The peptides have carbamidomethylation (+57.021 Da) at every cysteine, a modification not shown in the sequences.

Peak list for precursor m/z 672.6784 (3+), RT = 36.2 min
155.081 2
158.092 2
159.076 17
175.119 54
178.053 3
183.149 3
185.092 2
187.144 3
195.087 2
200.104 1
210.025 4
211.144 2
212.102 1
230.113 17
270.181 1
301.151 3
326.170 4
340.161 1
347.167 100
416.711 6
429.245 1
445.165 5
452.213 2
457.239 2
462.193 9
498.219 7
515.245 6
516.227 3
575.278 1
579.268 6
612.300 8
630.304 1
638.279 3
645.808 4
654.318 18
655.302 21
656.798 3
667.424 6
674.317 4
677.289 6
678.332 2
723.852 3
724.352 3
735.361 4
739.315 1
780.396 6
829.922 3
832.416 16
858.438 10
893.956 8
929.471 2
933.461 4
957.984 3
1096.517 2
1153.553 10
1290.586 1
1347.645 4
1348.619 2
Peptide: TGAAGVIVGHGYTPGVTSTDR (confidence 99%)
Chemical formula: C86H138N26O30
Share of listed intensity explained: 47%
Observed mass: 2015.013 Da
Order not fixed by the main ion series: T17-D20
Matched peaks:
155.081 2 int(PG)
158.092 2 y1-NH3+
159.076 17 b2+
175.119 54 y1+
178.053 3 n/a
183.149 3 n/a
185.092 2 n/a
187.144 3 n/a
195.087 2 int(GH)
200.104 1 int(GAA)
210.025 4 n/a
211.144 2 n/a
212.102 1 b3-H2O+
230.113 17 b3+
270.181 1 int(GVI)
301.151 3 b4+
326.170 4 n/a
340.161 1 b5-H2O+
347.167 100 n/a
416.711 6 y8++
429.245 1 a6+
445.165 5 n/a
452.213 2 n/a
457.239 2 b6+
462.193 9 n/a
498.219 7 n/a
515.245 6 n/a
516.227 3 n/a
575.278 1 n/a
579.268 6 y5+
612.300 8 n/a
630.304 1 n/a
638.279 3 n/a
645.808 4 y12++
654.318 18 n/a
655.302 21 n/a
656.798 3 n/a
667.424 6 n/a
674.317 4 y13++
677.289 6 n/a
678.332 2 y6+
723.852 3 y14++
724.352 3 y14++ isotope
735.361 4 y7+
739.315 1 n/a
780.396 6 y15++
829.922 3 y16++
832.416 16 y8+
858.438 10 y17++
893.956 8 y18++
929.471 2 y19++
933.461 4 y9+
957.984 3 y20++
1096.517 2 y10+
1153.553 10 y11+
1290.586 1 n/a
1347.645 4 n/a
1348.619 2 n/a

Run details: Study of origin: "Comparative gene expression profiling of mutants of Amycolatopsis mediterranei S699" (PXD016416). The sample was obtained from Amycolatopsis mediterranei S699. Recorded for this sample: material: cells. Digestion of the proteins employed trypsin. The mass spectrometer was Q Exactive.